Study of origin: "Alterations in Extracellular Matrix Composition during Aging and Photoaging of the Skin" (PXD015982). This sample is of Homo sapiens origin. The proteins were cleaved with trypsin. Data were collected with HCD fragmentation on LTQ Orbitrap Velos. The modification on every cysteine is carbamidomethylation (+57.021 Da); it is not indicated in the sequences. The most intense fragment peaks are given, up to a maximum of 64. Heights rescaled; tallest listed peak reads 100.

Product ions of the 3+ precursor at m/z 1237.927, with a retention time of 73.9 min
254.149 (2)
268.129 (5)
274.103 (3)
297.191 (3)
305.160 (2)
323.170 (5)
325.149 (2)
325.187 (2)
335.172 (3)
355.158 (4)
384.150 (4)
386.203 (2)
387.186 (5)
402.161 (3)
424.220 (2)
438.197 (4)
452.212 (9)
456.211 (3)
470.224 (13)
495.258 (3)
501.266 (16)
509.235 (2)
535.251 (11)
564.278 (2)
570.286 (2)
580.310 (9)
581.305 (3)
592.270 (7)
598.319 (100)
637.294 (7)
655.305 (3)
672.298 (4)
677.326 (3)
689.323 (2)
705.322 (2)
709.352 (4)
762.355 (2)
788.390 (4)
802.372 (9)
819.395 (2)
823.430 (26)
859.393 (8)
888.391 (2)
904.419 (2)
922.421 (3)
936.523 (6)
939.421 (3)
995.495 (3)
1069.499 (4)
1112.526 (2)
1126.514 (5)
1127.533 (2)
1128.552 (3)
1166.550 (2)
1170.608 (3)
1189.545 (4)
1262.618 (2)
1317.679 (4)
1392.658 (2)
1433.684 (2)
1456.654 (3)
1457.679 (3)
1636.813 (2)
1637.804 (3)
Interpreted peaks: 254.149: int(GPV) | 268.129: int(GPP[Oxidation]) | 274.103: b3 | 323.170: int(PQP) | 325.149: int(GPP[Oxidation]G) | 325.187: int(AGPV) | 355.158: int(PQE) | 384.150: b5-H2O | 386.203: y3-H2O | 387.186: y3-NH3 | 402.161: b5 | 438.197: int(P[Oxidation]GPP[Oxidation]G) | 452.212: int(PPQE) | 495.258: int(FSFL) | 501.266: y4 | 535.251: int(PP[Oxidation]GPP[Oxidation]G) | 580.310: y5-H2O | 598.319: y5 | 637.294: b8-H2O | 655.305: b8 | 677.326: int(PQPPQE) | 709.352: y6-NH3 | 823.430: y7 | 904.419: b11-H2O | 922.421: b11 | 1128.552: y21²⁺ | 1170.608: y10 | 1189.545: b14 | 1317.679: y11 | 1456.654: b17 | 1636.813: y14 | 1637.804: y14 M+1
Possible identities:
1. TGDAGPVGPP[Oxidation]GPP[Oxidation]GPP[Oxidation]GPP[Oxidation]GPPSAGFDFSFLPQPPQEK (prob. 0.30)